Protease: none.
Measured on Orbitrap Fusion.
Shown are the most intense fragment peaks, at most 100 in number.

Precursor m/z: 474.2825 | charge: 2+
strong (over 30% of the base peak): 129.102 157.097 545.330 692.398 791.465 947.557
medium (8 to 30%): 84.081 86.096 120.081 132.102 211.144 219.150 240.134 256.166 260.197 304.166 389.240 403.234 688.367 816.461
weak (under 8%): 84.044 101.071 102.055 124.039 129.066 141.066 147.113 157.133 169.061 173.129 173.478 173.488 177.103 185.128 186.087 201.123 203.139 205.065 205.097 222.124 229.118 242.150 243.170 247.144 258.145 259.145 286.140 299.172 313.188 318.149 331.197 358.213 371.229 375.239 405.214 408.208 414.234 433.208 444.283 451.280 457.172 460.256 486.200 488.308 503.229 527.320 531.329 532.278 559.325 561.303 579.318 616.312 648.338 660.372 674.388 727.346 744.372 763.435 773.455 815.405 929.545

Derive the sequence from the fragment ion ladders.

From precursor m/z 474.2825 and charge 2+, the neutral mass comes to 946.550 Da.

y series | from C-terminus | start H2O + H+ (19.018):
y1 132.102: +113.084 = L/I
y2 260.197: +128.095 = K
y3 389.240: +129.043 = E
y4 488.308: +99.068 = V
y5 545.330: +57.022 = G
y6 692.398: +147.068 = F
y7 791.465: +99.067 = V
From the final y ion to the whole peptide (MH+): 156.09 = a gap that may be R, or G + V (this step gives no order)

b series (read from the N-terminus; start 1.007, a proton):
b? 157.097: +156.090 = a gap that may be R, or G + V (this step gives no order)
b? 256.166: +99.069 = V
b? 403.234: +147.068 = F
b? 460.256: +57.022 = G
b? 559.325: +99.069 = V
b? 688.367: +129.042 = E
b? 816.461: +128.094 = K
From the last b ion to the whole peptide (MH+, less water): 113.09 = L/I

Putting the steps together: [156.090 Da]VFGVEKL. This is not a full sequence. Any L could be I.

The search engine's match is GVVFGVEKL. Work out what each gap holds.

Gap 156.090 -> GV (156.090)
Peptide mass: 946.549 Da (calculated).

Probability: 99%
Assignments: 84.044 (Imm-E-H2O), 84.081 (Imm-K-NH3), 86.096 (Imm-L/I), 102.055 (Imm-E), 120.081 (Imm-F), 129.102 (a2), 132.102 (y1), 157.097 (b2), 177.103 (FG-CO internal), 201.123 (VE-CO internal), 205.097 (FG internal), 219.150 (VF-CO internal), 229.118 (VE internal), 240.134 (EK-H2O internal), 243.170 (y2-NH3), 247.144 (VF internal), 256.166 (b3), 258.145 (EK internal), 260.197 (y2), 286.140 (GVE internal), 304.166 (VFG internal), 371.229 (y3-H2O), 375.239 (a4), 389.240 (y3), 403.234 (b4), 414.234 (GVEK internal), 433.208 (FGVE internal), 460.256 (b5), 488.308 (y4), 527.320 (y5-H2O), 531.329 (a6), 545.330 (y5), 559.325 (b6), 660.372 (a7), 674.388 (y6-H2O), 688.367 (b7), 692.398 (y6), 773.455 (y7-H2O), 791.465 (y7), 816.461 (b8), 947.557 (precursor)
Probable second peptide in the scan: GQIGM[Oxidation]IQAL [z=2] - 186.087 (b2), 203.139 (y2), 299.172 (b3), 331.197 (y3), 444.283 (y4), 503.229 (b5), 616.312 (b6), 648.338 (y6), 744.372 (b7), 815.405 (b8)